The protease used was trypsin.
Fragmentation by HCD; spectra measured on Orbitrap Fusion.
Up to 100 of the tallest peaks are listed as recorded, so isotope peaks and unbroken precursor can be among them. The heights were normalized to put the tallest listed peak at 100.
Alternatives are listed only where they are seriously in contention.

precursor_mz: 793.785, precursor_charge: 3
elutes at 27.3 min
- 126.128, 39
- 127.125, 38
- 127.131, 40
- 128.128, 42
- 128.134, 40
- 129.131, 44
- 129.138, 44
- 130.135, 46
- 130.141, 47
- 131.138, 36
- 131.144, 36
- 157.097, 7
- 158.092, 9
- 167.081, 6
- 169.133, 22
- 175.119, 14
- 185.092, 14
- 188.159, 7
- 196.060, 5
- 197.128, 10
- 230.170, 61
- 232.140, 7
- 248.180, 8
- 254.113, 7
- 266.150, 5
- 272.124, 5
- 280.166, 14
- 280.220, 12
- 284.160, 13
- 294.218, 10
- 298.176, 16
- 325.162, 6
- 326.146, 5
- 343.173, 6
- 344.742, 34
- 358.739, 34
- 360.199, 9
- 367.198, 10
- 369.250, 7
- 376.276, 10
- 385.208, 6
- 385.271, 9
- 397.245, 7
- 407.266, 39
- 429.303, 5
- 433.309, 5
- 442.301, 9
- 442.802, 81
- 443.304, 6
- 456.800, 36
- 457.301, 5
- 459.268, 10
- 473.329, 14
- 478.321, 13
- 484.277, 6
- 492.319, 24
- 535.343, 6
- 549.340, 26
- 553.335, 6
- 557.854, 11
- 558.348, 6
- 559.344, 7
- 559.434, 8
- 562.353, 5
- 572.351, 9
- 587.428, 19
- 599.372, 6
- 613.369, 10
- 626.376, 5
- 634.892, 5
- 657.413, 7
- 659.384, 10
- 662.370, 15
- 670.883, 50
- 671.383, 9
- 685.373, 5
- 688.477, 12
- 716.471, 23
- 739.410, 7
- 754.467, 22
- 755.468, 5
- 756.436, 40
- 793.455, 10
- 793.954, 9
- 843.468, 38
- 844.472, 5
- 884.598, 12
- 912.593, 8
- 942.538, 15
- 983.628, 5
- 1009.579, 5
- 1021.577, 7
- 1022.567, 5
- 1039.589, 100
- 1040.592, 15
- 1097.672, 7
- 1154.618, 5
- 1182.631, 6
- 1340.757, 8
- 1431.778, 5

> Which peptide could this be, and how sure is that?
{"(+229.16)-K(+229.16)EPVANQDPVSPSLVQGR": 0.99}

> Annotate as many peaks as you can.
* 126.128 = tag reporter
* 127.125 = tag reporter
* 127.131 = tag reporter
* 128.128 = tag reporter
* 128.134 = tag reporter
* 129.131 = tag reporter
* 129.138 = tag reporter
* 130.135 = tag reporter
* 130.141 = tag reporter
* 131.138 = tag reporter
* 131.144 = tag reporter
* 157.097 = internal-SP-CO
* 158.092 = y1-NH3
* 167.081 = internal-SP-H2O
* 169.133 = internal-PV-CO
* 175.119 = y1
* 185.092 = internal-SP
* 197.128 = internal-PV
* 230.170 = cleaved tag
* 232.140 = y2
* 254.113 = internal-SPS-H2O
* 266.150 = internal-PVS-H2O
* 272.124 = internal-SPS
* 280.166 = internal-PSL-H2O
* 284.160 = internal-PVS
* 294.218 = b1^2
* 298.176 = internal-PSL
* 343.173 = y3-NH3
* 358.739 = b2^2
* 360.199 = y3
* 385.208 = internal-SPSL
* 397.245 = internal-PSLV
* 407.266 = b3^2
* 456.800 = b4^2
* 457.301 = b4^2 iso1
* 459.268 = y4
* 492.319 = b5^2
* 549.340 = b6^2
* 559.434 = a1
* 572.351 = y5
* 587.428 = b1
* 613.369 = b7^2
* 659.384 = y6
* 662.370 = b8-NH3^2
* 670.883 = b8^2
* 671.383 = b8^2 iso1
* 688.477 = a2
* 716.471 = b2
* 739.410 = y7-NH3
* 756.436 = y7
* 843.468 = y8
* 844.472 = y8 iso1
* 884.598 = a4
* 912.593 = b4
* 942.538 = y9
* 983.628 = b5
* 1021.577 = y10-H2O
* 1022.567 = y10-NH3
* 1039.589 = y10
* 1040.592 = y10 iso1
* 1097.672 = b6
* 1154.618 = y11
* 1340.757 = b8